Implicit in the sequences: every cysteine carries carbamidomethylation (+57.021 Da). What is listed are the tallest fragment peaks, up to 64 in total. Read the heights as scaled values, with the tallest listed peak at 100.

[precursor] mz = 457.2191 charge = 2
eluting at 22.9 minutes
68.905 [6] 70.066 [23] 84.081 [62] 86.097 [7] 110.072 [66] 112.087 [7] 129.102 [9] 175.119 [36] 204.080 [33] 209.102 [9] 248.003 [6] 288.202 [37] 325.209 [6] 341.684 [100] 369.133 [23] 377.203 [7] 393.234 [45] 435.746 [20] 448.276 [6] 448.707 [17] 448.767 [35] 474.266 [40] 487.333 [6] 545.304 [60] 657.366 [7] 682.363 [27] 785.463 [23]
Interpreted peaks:
- 175.119: y_1
- 288.202: y_2
- 474.266: y_4
- 545.304: y_5
- 682.363: y_6
- 341.684: y_6++
- 377.203: y_7++
- 369.133: b_3
- 204.080: a_2
- 448.707: precursor-NH3++
- 209.102: int(AH)
- 86.097: imm(L/I)
- 110.072: imm(H)
- 112.087: imm(R-NH3)
Shortlist:
1. CAHAGELR - near certain
Modified residues: only the fixed ones
Calculated mass: 912.4236 Da
Precursor mass error: +0.1 ppm
Backbone bonds with an ion: 6 of 7
Residues the ladder does not order: G5-E6

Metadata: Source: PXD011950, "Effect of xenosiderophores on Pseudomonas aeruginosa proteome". The biological source of the sample is Pseudomonas aeruginosa PAO1. Recorded for this sample: strain: PAO1; material: cell lysate; medium: iron-starvation medium. Enzyme: trypsin. Which instrument? Q Exactive.